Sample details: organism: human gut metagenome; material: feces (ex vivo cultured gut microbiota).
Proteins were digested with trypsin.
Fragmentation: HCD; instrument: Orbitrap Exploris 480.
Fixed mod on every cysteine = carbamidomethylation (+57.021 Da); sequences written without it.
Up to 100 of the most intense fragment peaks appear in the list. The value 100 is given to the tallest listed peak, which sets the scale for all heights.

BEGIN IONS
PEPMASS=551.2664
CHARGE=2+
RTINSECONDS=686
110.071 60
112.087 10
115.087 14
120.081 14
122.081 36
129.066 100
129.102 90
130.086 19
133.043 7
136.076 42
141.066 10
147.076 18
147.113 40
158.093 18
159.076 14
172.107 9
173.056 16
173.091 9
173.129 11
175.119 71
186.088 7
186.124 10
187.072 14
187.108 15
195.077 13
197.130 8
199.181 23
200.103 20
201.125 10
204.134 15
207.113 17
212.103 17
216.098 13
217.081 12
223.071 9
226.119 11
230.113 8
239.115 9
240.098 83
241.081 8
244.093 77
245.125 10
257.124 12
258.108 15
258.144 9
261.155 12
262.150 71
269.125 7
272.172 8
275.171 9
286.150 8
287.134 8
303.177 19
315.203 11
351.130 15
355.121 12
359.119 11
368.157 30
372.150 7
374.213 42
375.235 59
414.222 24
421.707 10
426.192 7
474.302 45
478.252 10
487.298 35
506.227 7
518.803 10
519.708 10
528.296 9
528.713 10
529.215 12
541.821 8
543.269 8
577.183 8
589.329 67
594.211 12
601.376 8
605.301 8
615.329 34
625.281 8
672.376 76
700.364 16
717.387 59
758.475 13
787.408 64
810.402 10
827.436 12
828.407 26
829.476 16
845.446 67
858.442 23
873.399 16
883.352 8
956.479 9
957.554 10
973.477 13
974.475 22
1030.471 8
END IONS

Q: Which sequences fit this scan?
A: AGDADGQLAGAR 0.99

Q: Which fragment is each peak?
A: 175.12 y1, 303.18 y3, 374.21 y4, 487.30 y5, 672.38 y7, 787.41 y8, 858.44 y9, 973.48 y10, 129.07 b2, 244.09 b3, 158.09 y1-NH3, 286.15 y3-NH3, 216.10 a3, 200.10 int AGA, 359.12 int GDAD, 372.15 int ADGQ, 112.09 imm R-NH3

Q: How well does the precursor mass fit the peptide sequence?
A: Theory gives m/z 551.2678; the error is then -2.5 ppm.